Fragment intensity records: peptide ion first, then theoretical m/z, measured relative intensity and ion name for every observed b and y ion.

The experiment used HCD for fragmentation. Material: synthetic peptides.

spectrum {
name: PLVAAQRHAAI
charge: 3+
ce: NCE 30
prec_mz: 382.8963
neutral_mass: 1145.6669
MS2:
132.102	0.49 y(1)
203.139	0.28 y(2)
211.144	0.73 b(2)
310.213	0.14 b(3)
368.727	0.17 b(7)^2+
381.250	0.11 b(4)
383.720	0.13 y(7)^2+
419.238	0.32 y(8)^2+
437.256	1.00 b(8)^2+
468.772	0.41 y(9)^2+
472.775	0.32 b(9)^2+
508.293	0.12 b(10)^2+
525.314	0.20 y(10)^2+
567.336	0.12 y(5)
736.446	0.20 b(7)
766.432	0.27 y(7)
837.469	0.63 y(8)
936.537	0.08 y(9)
}

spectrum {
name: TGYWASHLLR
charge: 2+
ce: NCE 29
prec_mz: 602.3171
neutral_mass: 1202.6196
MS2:
159.076	0.09 b(2)
175.119	0.16 y(1)
288.203	0.10 y(2)
313.193	0.01 y(5)^2+
322.140	0.30 b(3)
401.287	0.11 y(3)
441.751	0.36 y(7)^2+
508.219	0.11 b(4)
523.283	0.40 y(8)^2+
538.346	0.21 y(4)
551.793	0.16 y(9)^2+
579.256	0.10 b(5)
625.378	0.68 y(5)
696.415	1.00 y(6)
803.347	0.02 b(7)
882.494	0.84 y(7)
916.431	0.06 b(8)
1029.515	0.04 b(9)
1045.558	0.11 y(8)
1102.579	0.04 y(9)
}

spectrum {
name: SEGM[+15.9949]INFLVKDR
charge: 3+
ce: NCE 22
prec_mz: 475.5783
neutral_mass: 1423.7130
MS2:
175.119	0.01 y(1)
217.082	0.21 b(2)
274.103	0.02 b(3)
418.241	0.02 y(3)
421.139	0.02 b(4)
446.256	0.05 y(7)^2+
502.798	0.09 y(8)^2+
517.309	0.02 y(4)
576.316	0.05 y(9)^2+
604.826	1.00 y(10)^2+
630.393	0.01 y(5)
669.348	0.04 y(11)^2+
891.505	0.01 y(7)
}